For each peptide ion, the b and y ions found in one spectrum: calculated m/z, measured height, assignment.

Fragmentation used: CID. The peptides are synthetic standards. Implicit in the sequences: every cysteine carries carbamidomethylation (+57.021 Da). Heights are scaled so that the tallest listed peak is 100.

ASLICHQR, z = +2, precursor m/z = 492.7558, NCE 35
* 159.076 = 1 = b2
* 175.119 = 5 = y1
* 272.160 = 15 = b3
* 300.637 = 6 = y4^2+
* 303.178 = 23 = y2
* 357.179 = 36 = y5^2+
* 385.245 = 8 = b4
* 405.700 = 4 = b7^2+
* 413.721 = 67 = y6^2+
* 440.236 = 31 = y3
* 457.237 = 35 = y7^2+
* 545.275 = 14 = b5
* 600.267 = 100 = y4
* 682.334 = 15 = b6
* 713.351 = 45 = y5
* 810.393 = 6 = b7
* 826.435 = 7 = y6

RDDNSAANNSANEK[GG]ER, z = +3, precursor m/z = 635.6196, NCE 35
* 194.085 = 2 = b3^2+
* 272.135 = 4 = b2
* 273.653 = 2 = y3^2+
* 294.622 = 4 = b5^2+
* 304.162 = 8 = y2
* 330.141 = 11 = b6^2+
* 365.659 = 2 = b7^2+
* 387.162 = 1 = b3
* 395.196 = 19 = y5^2+
* 422.681 = 13 = b8^2+
* 430.715 = 2 = y6^2+
* 474.231 = 19 = y7^2+
* 479.702 = 18 = b9^2+
* 501.205 = 9 = b4
* 523.218 = 51 = b10^2+
* 531.252 = 27 = y8^2+
* 546.299 = 21 = y3
* 558.737 = 5 = b11^2+
* 588.237 = 41 = b5
* 615.758 = 44 = b12^2+
* 623.792 = 100 = y10^2+
* 659.274 = 9 = b6
* 675.342 = 20 = y4
* 680.280 = 10 = b13^2+
* 702.827 = 17 = y12^2+
* 730.311 = 35 = b7
* 759.848 = 10 = y13^2+
* 789.385 = 54 = y5
* 801.349 = 9 = b14^2+
* 844.354 = 34 = b8
* 860.422 = 31 = y6
* 865.870 = 18 = b15^2+
* 874.875 = 8 = y15^2+
* 947.454 = 18 = y7
* 958.397 = 4 = b9
* 1045.429 = 2 = b10
* 1061.497 = 3 = y8
* 1230.509 = 1 = b12
* 1246.577 = 6 = y10

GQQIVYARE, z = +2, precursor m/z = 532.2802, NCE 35
* 186.087 = 13 = b2
* 304.162 = 23 = y2
* 314.146 = 31 = b3
* 375.199 = 36 = y3
* 427.230 = 56 = b4
* 439.740 = 33 = y7^2+
* 458.754 = 57 = b8^2+
* 503.769 = 5 = y8^2+
* 526.298 = 4 = b5
* 538.262 = 100 = y4
* 637.330 = 95 = y5
* 689.362 = 32 = b6
* 750.414 = 55 = y6
* 760.399 = 20 = b7
* 878.473 = 43 = y7
* 916.500 = 26 = b8

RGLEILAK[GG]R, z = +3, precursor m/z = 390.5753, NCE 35
* 175.119 = 6 = y1
* 209.132 = 1 = y2^2+
* 244.651 = 17 = y3^2+
* 285.174 = 4 = b5^2+
* 301.193 = 56 = y4^2+
* 327.214 = 5 = b3
* 341.716 = 26 = b6^2+
* 357.735 = 10 = y5^2+
* 377.235 = 7 = b7^2+
* 417.257 = 34 = y2
* 456.257 = 40 = b4
* 488.294 = 100 = y3
* 498.303 = 3 = b8^2+
* 569.341 = 98 = b5
* 601.378 = 27 = y4
* 682.425 = 16 = b6
* 714.462 = 1 = y5
* 753.462 = 2 = b7

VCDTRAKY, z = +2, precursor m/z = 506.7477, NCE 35
* 182.081 = 11 = y1
* 260.106 = 24 = b2
* 310.176 = 12 = y2
* 316.645 = 2 = b5^2+
* 319.685 = 1 = y5^2+
* 352.163 = 9 = b6^2+
* 375.133 = 19 = b3
* 377.198 = 4 = y6^2+
* 381.213 = 7 = y3
* 416.211 = 89 = b7^2+
* 457.213 = 88 = y7^2+
* 476.181 = 13 = b4
* 537.314 = 7 = y4
* 632.282 = 11 = b5
* 638.362 = 41 = y5
* 703.319 = 21 = b6
* 753.389 = 100 = y6
* 831.414 = 23 = b7
* 913.420 = 18 = y7

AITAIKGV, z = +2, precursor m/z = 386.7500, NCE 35
* 175.108 = 3 = y2
* 185.128 = 30 = b2
* 286.176 = 8 = b3
* 294.689 = 9 = y6^2+
* 303.203 = 3 = y3
* 357.213 = 4 = b4
* 416.287 = 10 = y4
* 470.297 = 4 = b5
* 487.324 = 12 = y5
* 588.372 = 100 = y6
* 598.392 = 5 = b6
* 655.414 = 2 = b7

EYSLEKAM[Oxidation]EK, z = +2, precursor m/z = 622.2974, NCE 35
* 276.155 = 4 = y2
* 293.113 = 7 = b2
* 380.145 = 7 = b3
* 423.191 = 11 = y3
* 432.728 = 7 = y7^2+
* 476.244 = 78 = y8^2+
* 494.228 = 38 = y4
* 549.245 = 7 = b9^2+
* 557.776 = 100 = y9^2+
* 751.365 = 44 = y6
* 821.404 = 4 = b7
* 864.450 = 18 = y7
* 951.482 = 44 = y8
* 968.439 = 4 = b8
* 1097.482 = 13 = b9

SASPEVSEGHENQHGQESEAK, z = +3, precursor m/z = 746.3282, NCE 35
* 434.225 = 5 = y4
* 571.272 = 2 = b6
* 725.819 = 7 = y13^2+
* 790.340 = 2 = y14^2+
* 833.856 = 40 = y15^2+
* 883.390 = 26 = y16^2+
* 947.912 = 10 = y17^2+
* 996.438 = 100 = y18^2+
* 1010.417 = 21 = b19^2+
* 1039.954 = 31 = y19^2+
* 1045.936 = 2 = b20^2+

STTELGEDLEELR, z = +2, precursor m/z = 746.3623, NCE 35
* 288.203 = 7 = y2
* 417.246 = 13 = y3
* 419.177 = 7 = b4
* 532.261 = 16 = b5
* 537.277 = 1 = y9^2+
* 546.288 = 18 = y4
* 589.283 = 3 = b6
* 601.799 = 1 = y10^2+
* 652.322 = 22 = y11^2+
* 659.372 = 8 = y5
* 702.846 = 2 = y12^2+
* 718.325 = 8 = b7
* 774.399 = 22 = y6
* 833.352 = 5 = b8
* 903.442 = 17 = y7
* 946.436 = 9 = b9
* 960.463 = 100 = y8
* 1073.547 = 31 = y9
* 1075.479 = 10 = b10
* 1202.590 = 6 = y10
* 1204.522 = 7 = b11
* 1303.638 = 3 = y11
* 1317.606 = 8 = b12

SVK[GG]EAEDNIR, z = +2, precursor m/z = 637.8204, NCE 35
* 288.203 = 2 = y2
* 402.246 = 7 = y3
* 429.246 = 18 = b3
* 517.273 = 9 = y4
* 544.770 = 100 = y8^2+
* 558.288 = 6 = b4
* 594.304 = 3 = y9^2+
* 629.325 = 8 = b5
* 646.315 = 8 = y5
* 717.353 = 20 = y6
* 758.368 = 3 = b6
* 846.395 = 30 = y7
* 873.395 = 3 = b7
* 1088.533 = 5 = y8
* 1100.522 = 4 = b9

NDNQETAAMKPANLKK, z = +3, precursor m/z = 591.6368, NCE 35
* 194.650 = 1 = y3^2+
* 230.077 = 9 = b2
* 275.208 = 1 = y2
* 335.716 = 3 = y6^2+
* 344.120 = 2 = b3
* 399.763 = 3 = y7^2+
* 465.284 = 4 = y8^2+
* 472.179 = 4 = b4
* 500.802 = 7 = y9^2+
* 502.335 = 3 = y4
* 536.321 = 12 = y10^2+
* 552.243 = 15 = b10^2+
* 573.372 = 30 = y5
* 601.221 = 2 = b5
* 636.288 = 2 = b12^2+
* 651.366 = 32 = y12^2+
* 670.425 = 15 = y6
* 693.309 = 3 = b13^2+
* 702.269 = 2 = b6
* 715.395 = 42 = y13^2+
* 749.851 = 4 = b14^2+
* 772.417 = 100 = y14^2+
* 773.306 = 11 = b7
* 798.520 = 4 = y7
* 813.899 = 8 = b15^2+
* 829.930 = 15 = y15^2+
* 844.343 = 2 = b8
* 929.560 = 1 = y8
* 975.384 = 1 = b9

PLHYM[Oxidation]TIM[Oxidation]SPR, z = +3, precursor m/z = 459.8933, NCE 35
* 253.623 = 3 = y4^2+
* 272.172 = 2 = y2
* 310.165 = 3 = y5^2+
* 329.655 = 8 = b5^2+
* 348.203 = 6 = b3
* 359.204 = 15 = y3
* 360.689 = 2 = y6^2+
* 380.178 = 13 = b6^2+
* 434.207 = 3 = y7^2+
* 436.720 = 19 = b7^2+
* 506.239 = 100 = y4
* 510.238 = 4 = b8^2+
* 511.266 = 4 = b4
* 515.738 = 5 = y8^2+
* 584.268 = 2 = y9^2+
* 619.323 = 5 = y5
* 640.810 = 3 = y10^2+
* 658.302 = 5 = b5
* 720.371 = 7 = y6
* 759.349 = 12 = b6
* 872.433 = 2 = b7

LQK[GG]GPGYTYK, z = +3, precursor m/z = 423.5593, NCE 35
* 147.113 = 2 = y1
* 242.150 = 28 = b2
* 271.158 = 10 = b4^2+
* 287.647 = 4 = y4^2+
* 310.176 = 7 = y2
* 319.685 = 11 = b5^2+
* 348.195 = 7 = b6^2+
* 364.684 = 40 = y6^2+
* 393.195 = 22 = y7^2+
* 411.224 = 14 = y3
* 480.251 = 2 = b8^2+
* 484.288 = 7 = b3
* 514.264 = 100 = y8^2+
* 541.309 = 19 = b4
* 561.783 = 2 = b9^2+
* 574.287 = 12 = y4
* 578.293 = 51 = y9^2+
* 631.309 = 23 = y5
* 695.383 = 1 = b6
* 728.361 = 13 = y6
* 785.383 = 4 = y7

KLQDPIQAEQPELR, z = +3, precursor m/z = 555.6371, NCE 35
* 175.119 = 2 = y1
* 257.653 = 17 = y4^2+
* 288.203 = 3 = y2
* 291.666 = 1 = b5^2+
* 321.682 = 3 = y5^2+
* 348.208 = 7 = b6^2+
* 370.245 = 8 = b3
* 386.203 = 4 = y6^2+
* 412.237 = 24 = b7^2+
* 417.246 = 2 = y3
* 421.722 = 13 = y7^2+
* 447.756 = 21 = b8^2+
* 485.272 = 39 = b4
* 512.277 = 78 = b9^2+
* 514.298 = 100 = y4
* 542.293 = 2 = y9^2+
* 576.306 = 81 = b10^2+
* 582.325 = 9 = b5
* 590.820 = 5 = y10^2+
* 624.833 = 2 = b11^2+
* 642.357 = 38 = y5
* 648.333 = 9 = y11^2+
* 689.354 = 2 = b12^2+
* 695.409 = 38 = b6
* 712.362 = 1 = y12^2+
* 745.896 = 6 = b13^2+
* 771.400 = 14 = y6
* 823.467 = 17 = b7
* 842.437 = 27 = y7
* 894.504 = 8 = b8
* 970.495 = 7 = y8
* 1023.547 = 6 = b9
* 1151.605 = 5 = b10